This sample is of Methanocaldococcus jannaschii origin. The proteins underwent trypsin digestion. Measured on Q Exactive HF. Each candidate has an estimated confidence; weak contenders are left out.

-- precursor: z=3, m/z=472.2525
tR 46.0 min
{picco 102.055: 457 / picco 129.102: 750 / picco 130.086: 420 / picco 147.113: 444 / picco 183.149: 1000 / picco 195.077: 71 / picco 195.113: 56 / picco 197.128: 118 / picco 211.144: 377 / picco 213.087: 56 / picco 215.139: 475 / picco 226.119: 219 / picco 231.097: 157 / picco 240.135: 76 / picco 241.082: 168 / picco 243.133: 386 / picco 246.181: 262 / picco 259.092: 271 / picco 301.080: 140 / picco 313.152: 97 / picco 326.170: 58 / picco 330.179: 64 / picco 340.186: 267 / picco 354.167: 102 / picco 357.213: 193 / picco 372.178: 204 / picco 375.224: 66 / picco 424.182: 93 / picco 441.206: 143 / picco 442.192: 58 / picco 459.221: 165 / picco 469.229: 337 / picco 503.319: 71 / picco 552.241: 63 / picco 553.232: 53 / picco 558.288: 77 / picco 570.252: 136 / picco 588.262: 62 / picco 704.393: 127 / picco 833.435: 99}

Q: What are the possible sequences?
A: PLEEIESNKEVK
Confidence: very strong

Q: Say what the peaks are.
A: y1 147.113 | y2 246.181 | y3 375.224 | y4 503.319 | y6 704.393 | y7 833.435 | b2 211.144 | b3 340.186 | b4 469.229 | y1-H2O 129.102 | y1-NH3 130.086 | y3-H2O 357.213 | a2 183.149 | internal-LE-CO 215.139 | internal-EE-CO 231.097 | internal-EE-H2O 241.082 | internal-LE 243.133 | internal-EE 259.092 | internal-SNK 330.179 | internal-LEE-H2O 354.167 | internal-LEE 372.178 | internal-ESNK 459.221 | immonium E 102.055

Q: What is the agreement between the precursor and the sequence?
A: theoretical_mz=472.2523; error=+0.4 ppm.